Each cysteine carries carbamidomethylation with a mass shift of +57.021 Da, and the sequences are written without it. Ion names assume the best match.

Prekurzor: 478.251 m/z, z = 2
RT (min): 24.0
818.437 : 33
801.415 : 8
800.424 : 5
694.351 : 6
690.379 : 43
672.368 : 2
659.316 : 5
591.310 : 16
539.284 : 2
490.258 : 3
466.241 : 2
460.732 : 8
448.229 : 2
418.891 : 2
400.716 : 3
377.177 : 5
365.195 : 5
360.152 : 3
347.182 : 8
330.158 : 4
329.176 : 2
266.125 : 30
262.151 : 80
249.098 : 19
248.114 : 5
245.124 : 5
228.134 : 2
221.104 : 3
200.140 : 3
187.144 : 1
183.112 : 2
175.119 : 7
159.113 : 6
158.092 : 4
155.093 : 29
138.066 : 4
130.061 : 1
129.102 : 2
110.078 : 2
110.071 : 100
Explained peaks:
* 110.071 = immonium H
* 158.092 = y1-NH3+
* 175.119 = y1+
* 200.140 = internal QV-CO
* 228.134 = internal QV
* 245.124 = y2-NH3+
* 248.114 = b2-H2O+
* 249.098 = b2-NH3+
* 262.151 = y2+
* 266.125 = b2+
* 347.182 = b3-H2O+
* 360.152 = y3-NH3+
* 365.195 = b3+
* 377.177 = y3+
* 400.716 = y7-H2O++
* 448.229 = b4-H2O+
* 466.241 = b4+
* 490.258 = y4+
* 591.310 = y5+
* 672.368 = y6-H2O+
* 690.379 = y6+
* 694.351 = b6+
* 800.424 = y7-H2O+
* 801.415 = y7-NH3+
* 818.437 = y7+
Peptide: HQVTIDSR
Reliability: 0.99
Chemical formula: C39H66N14O14
Calculated mass: 954.4883 Da
Explained intensity: 84%
Residues the ladder does not order: none

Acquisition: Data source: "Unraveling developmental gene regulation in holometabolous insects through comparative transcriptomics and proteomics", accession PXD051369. This one is from Bombyx mori. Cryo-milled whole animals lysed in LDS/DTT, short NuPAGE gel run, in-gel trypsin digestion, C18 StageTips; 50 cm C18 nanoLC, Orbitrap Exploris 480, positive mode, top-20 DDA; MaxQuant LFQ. The sample: material: whole animal; time: egg, freshly laid (white); stage: egg. Protease for the digest: trypsin. The peptide ions were fragmented by HCD; the mass spectrometer was Orbitrap Exploris 480.